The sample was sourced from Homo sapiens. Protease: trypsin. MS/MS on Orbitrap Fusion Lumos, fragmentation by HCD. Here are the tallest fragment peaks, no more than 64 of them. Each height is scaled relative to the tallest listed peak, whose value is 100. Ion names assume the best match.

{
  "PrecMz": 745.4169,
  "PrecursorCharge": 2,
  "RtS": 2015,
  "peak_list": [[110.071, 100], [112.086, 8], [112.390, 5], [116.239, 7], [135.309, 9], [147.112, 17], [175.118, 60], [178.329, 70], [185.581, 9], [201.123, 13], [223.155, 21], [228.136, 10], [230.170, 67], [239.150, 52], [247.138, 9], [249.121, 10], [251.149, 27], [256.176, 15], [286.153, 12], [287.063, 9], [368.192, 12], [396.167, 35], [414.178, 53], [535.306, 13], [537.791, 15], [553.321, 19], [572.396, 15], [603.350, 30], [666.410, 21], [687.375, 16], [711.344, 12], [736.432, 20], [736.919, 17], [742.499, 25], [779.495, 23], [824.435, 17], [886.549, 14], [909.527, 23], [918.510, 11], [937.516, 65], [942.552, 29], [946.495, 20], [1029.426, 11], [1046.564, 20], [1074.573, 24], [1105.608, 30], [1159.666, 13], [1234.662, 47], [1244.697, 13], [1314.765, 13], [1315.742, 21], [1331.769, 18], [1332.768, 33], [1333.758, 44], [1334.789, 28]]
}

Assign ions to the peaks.
175.118 (y1 +R), 553.321 (y4 +HLQ), 666.410 (y5 +L), 779.495 (y6 +L), 942.552 (y7 +Y), 1105.608 (y8 +Y), 1234.662 (y9 +E), 256.176 (b2 +VR), 711.344 (b5 +EYY), 824.435 (b6 +L), 937.516 (b7 +L), 1074.573 (b8 +H), 537.791 (b8++), 1315.742 (b10 +LQ), 286.153 (y2-NH3), 687.375 (y10-NH3++), 239.150 (b2-NH3), 368.192 (b3-NH3), 736.919 (precursor-NH3++), 223.155 (LH-CO internal), 251.149 (LH internal), 110.071 (immonium H), 112.086 (immonium R-NH3)

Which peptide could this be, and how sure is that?
1. VREYYLLHLQR - confident

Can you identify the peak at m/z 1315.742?
m/z 1315.742 is labelled b10, which refers to the first 10 residues (VREYYLLHLQ), charge 1+.

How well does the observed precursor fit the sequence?
The error is -0.6 ppm relative to the theoretical m/z of 745.4173.

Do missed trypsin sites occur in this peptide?
Yes; the enzyme missed 1, after R2.

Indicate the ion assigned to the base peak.
The peak at m/z 110.071 comes from immonium H, that is, the immonium ion of histidine.